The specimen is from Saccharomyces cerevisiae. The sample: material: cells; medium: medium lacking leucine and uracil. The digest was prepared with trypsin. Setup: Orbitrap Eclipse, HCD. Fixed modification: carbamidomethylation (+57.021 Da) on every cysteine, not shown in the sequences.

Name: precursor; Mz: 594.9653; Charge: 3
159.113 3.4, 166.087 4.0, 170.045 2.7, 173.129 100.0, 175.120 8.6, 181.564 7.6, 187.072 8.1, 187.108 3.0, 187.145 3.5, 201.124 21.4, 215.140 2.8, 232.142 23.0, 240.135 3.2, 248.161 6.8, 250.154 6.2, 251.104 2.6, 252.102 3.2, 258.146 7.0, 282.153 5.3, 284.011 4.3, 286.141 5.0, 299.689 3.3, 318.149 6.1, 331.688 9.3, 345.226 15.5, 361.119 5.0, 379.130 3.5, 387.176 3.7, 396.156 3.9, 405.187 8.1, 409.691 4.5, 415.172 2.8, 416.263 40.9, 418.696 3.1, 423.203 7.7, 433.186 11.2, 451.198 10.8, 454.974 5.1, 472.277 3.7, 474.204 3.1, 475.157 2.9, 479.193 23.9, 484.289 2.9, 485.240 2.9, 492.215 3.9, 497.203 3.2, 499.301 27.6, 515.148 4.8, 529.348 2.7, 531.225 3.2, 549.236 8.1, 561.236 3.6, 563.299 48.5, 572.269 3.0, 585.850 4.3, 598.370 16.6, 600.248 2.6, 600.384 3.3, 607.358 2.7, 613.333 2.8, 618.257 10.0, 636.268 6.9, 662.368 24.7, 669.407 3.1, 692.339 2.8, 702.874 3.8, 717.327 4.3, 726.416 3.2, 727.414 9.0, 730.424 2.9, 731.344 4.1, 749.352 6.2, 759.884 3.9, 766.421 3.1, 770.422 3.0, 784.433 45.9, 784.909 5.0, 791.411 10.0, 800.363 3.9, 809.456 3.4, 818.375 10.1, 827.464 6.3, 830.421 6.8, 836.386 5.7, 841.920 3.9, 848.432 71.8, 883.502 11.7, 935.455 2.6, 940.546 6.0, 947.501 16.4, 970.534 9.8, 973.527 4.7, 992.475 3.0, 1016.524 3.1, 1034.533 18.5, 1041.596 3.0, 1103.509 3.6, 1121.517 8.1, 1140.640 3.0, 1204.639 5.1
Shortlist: {"SIGSSM(+15.99)K(+42.01)SVGEVM(+15.99)AIGR": 0.98}
Chemical formula: C72H127N21O27S2
Calculated mass: 1781.8652 Da
Matched intensity: 72%
Protein: Carbamoyl phosphate synthase arginine-specific large chain (CPA2, P03965)
Residues: 390-406
Neutral mass: 1781.874 Da
Residues whose order the peaks leave open: S1-I2, S4-M6
Interpreted peaks: {"159.113": "int SV-CO", "173.129": "a(2)", "175.120": "y(1)", "187.072": "int GE", "187.108": "int SV", "201.124": "b(2)", "232.142": "y(2)", "240.135": "b(3)-H2O", "250.154": "y(5)-CH4SO²⁺", "258.146": "b(3)", "282.153": "y(5)²⁺", "286.141": "int VGE", "299.689": "y(6)-CH4SO²⁺", "318.149": "int M(+15.99)K(+42.01)", "331.688": "y(6)²⁺", "345.226": "y(3)", "379.130": "int GSSM(+15.99)", "409.691": "b(8)-H2O²⁺", "416.263": "y(4)", "418.696": "b(8)²⁺", "492.215": "int SSM(+15.99)K(+42.01)", "499.301": "y(5)-CH4SO", "561.236": "b(6)-H2O", "563.299": "y(5)", "598.370": "y(6)-CH4SO", "662.368": "y(6)", "727.414": "y(7)-CH4SO", "731.344": "b(7)-H2O", "749.352": "b(7)", "784.433": "y(8)-CH4SO", "791.411": "y(7)", "818.375": "b(8)-H2O", "830.421": "y(8)-H2O", "836.386": "b(8)", "848.432": "y(8)", "883.502": "y(9)-CH4SO", "935.455": "b(9)", "947.501": "y(9)", "970.534": "y(10)-CH4SO", "992.475": "b(10)", "1016.524": "y(10)-H2O", "1034.533": "y(10)", "1103.509": "b(11)-H2O", "1121.517": "b(11)", "1140.640": "y(11)-CH4SO", "1204.639": "y(11)"}